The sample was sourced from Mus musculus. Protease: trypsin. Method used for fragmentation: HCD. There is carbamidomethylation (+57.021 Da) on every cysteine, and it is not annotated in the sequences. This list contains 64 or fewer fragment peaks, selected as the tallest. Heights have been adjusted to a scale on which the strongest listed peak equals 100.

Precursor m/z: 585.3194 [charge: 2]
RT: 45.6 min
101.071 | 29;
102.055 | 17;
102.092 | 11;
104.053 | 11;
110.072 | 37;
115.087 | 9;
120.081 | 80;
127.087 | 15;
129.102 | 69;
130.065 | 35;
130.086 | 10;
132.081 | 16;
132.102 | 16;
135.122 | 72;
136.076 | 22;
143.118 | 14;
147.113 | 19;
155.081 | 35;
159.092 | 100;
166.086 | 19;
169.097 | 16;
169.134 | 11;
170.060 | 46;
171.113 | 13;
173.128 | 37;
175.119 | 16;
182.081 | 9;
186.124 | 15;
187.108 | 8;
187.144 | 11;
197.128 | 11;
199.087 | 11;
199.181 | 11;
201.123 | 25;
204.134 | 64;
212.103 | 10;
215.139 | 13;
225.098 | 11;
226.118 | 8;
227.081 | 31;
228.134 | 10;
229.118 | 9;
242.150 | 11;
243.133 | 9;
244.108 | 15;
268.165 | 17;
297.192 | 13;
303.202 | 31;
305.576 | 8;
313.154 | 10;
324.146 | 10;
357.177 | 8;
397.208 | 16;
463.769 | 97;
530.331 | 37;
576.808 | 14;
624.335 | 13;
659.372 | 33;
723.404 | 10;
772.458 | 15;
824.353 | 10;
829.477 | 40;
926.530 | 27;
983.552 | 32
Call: WGPGLEGGIVGK
Assignment confidence: 0.99
Next best: nothing close
Molecular formula: C54H84N14O15
Calculated mass: 1168.6241 Da
Mass error: +0.2 ppm
Explained intensity: 47%
Bonds covered: 9 of 11
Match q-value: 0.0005
Species: Mus musculus
Neutral mass: 1168.624 Da
Specificity: one end was not made by the enzyme
Stretches of unproven order: G7-I9
Assignments:
147.113 → y1 +K
204.134 → y2 +G
303.202 → y3 +V
530.331 → y6 +GGI
659.372 → y7 +E
772.458 → y8 +L
829.477 → y9 +G
926.530 → y10 +P
463.769 → y10^2
983.552 → y11 +G
244.108 → b2 +WG
129.102 → y1-18
130.086 → y1-17
186.124 → y2-18
187.108 → y2-17
576.808 → precursor-17^2
212.103 → GPG internal
228.134 → GGI internal
268.165 → PGL internal
357.177 → GLEG internal
397.208 → PGLE internal
102.055 → immonium E
159.092 → immonium W